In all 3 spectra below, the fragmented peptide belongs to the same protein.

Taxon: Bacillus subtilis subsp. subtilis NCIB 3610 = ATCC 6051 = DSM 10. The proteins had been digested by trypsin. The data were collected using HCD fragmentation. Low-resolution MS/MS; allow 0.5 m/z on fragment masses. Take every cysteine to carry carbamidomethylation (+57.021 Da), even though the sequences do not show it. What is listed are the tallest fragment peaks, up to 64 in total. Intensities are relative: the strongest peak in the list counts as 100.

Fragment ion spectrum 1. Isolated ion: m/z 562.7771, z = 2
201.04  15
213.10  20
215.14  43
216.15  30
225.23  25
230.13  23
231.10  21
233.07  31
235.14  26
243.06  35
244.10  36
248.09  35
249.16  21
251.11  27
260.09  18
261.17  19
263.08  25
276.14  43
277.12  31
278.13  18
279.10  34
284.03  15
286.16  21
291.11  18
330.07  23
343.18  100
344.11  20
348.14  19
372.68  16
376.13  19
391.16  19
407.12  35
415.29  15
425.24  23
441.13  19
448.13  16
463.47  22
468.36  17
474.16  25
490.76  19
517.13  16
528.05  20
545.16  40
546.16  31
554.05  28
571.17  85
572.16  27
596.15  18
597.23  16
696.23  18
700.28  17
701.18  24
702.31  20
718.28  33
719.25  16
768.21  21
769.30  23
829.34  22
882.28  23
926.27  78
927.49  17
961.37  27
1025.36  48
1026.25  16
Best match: YDQFPMPVK
Match probability: 0.99
Runners-up: -
Peaks accounted for: b2 (279.10) | y5++ (286.16) | y3 (343.18) | b3 (407.12) | y4 (474.16) | y5 (571.17) | y5 isotope (572.16) | y6 (718.28) | y6 isotope (719.25) | y7-NH3 (829.34) | y8 (961.37)

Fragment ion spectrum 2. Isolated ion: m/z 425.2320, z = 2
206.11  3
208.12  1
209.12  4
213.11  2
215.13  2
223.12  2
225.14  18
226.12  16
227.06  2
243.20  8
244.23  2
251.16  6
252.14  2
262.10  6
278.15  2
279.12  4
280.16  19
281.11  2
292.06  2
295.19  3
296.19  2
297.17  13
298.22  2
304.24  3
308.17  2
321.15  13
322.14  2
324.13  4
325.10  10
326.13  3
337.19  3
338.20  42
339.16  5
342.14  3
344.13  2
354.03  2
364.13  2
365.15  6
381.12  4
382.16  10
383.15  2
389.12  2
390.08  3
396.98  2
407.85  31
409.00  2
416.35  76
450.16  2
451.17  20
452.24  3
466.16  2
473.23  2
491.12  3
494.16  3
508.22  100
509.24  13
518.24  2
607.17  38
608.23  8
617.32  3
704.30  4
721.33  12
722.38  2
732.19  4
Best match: QNVGIYR
Match probability: 0.99
Runners-up: -
Peaks accounted for: a2 (215.13) | b2-H2O (225.14) | b2 (243.20) | y2-NH3 (321.15) | b3-H2O (324.13) | b3-NH3 (325.10) | y2 (338.20) | b3 (342.14) | b4-H2O (381.12) | b4-NH3 (382.16) | b4-NH3 isotope (383.15) | precursor-H2O++ (416.35) | y3 (451.17) | y3 isotope (452.24) | y4-NH3 (491.12) | b5-H2O (494.16) | y4 (508.22) | y4 isotope (509.24) | y5 (607.17) | y5 isotope (608.23) | y6-NH3 (704.30) | y6 (721.33) | y6 isotope (722.38)

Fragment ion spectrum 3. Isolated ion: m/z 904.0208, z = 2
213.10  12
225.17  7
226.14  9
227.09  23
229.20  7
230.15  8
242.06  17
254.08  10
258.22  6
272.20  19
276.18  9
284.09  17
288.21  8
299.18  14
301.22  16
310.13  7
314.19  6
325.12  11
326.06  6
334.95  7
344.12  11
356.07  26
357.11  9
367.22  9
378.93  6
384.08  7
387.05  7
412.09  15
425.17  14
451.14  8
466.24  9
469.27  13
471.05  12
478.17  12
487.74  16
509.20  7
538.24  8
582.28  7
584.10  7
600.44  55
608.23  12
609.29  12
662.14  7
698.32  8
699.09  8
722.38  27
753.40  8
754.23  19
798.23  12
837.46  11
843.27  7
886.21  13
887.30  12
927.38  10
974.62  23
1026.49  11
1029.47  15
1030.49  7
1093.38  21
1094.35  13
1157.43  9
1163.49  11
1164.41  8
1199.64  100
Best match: LGIQPVPQHDIAIHLR
Match probability: 0.99
Runners-up: -
Peaks accounted for: b3 (284.09) | y2 (288.21) | a4 (384.08) | b4 (412.09) | y3 (425.17) | y8++ (487.74) | b5 (509.20) | y4 (538.24) | y10++ (600.44) | b6 (608.23) | y5 (609.29) | y12++ (698.32) | y6 (722.38) | y7 (837.46) | y8 (974.62) | y10 (1199.64)

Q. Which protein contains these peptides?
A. Phenolic acid decarboxylase (bsdC, P94405).

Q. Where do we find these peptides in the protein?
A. YDQFPMPVK (96-104), QNVGIYR (159-165), LGIQPVPQHDIAIHLR (174-189).

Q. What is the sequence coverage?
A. 32 of 473 amino acid residues (7%).